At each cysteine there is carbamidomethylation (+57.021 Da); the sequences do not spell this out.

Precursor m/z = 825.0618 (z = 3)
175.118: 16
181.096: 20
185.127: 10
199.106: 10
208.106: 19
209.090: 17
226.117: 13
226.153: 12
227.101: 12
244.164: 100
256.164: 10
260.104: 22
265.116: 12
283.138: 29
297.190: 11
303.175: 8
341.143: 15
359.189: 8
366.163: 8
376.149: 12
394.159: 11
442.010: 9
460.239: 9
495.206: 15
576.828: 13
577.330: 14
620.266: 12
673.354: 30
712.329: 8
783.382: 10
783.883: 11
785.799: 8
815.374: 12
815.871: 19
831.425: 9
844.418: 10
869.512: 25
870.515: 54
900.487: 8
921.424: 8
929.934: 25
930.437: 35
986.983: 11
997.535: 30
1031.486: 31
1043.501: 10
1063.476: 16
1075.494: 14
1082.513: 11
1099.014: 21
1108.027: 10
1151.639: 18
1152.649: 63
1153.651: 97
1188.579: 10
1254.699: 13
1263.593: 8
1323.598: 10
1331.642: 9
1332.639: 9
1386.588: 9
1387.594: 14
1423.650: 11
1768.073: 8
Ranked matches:
1. MQQNIGDLEQQLDEEEAARQK - fairly confident
PTMs: none
Mass error: +3.4 ppm
Intensity explained: 13%
Bond coverage: 6 of 20
Source protein: Myosin-9 (MYH9, A0A671YF00)
Organism: Sparus aurata
Measured neutral mass: 2472.164 Da
Order taken from the database: M1-Q2, N4-I5, G6-Q11, D13-E14, E15-K21
Annotated peaks:
260.104 → b2
831.425 → y7
921.424 → y16-NH3++
929.934 → y16++
930.437 → y16++ isotope
1043.501 → y18++
1075.494 → y9
1099.014 → y19-NH3++
1188.579 → y10

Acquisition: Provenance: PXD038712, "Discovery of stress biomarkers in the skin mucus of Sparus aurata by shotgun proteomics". The sample comes from Sparus aurata. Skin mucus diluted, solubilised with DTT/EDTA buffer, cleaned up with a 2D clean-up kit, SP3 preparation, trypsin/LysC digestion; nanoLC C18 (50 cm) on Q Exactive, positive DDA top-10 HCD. The sample: material: skin mucus; treatment: repeated net-handling. Proteolysis: trypsin. Instrument: Q Exactive.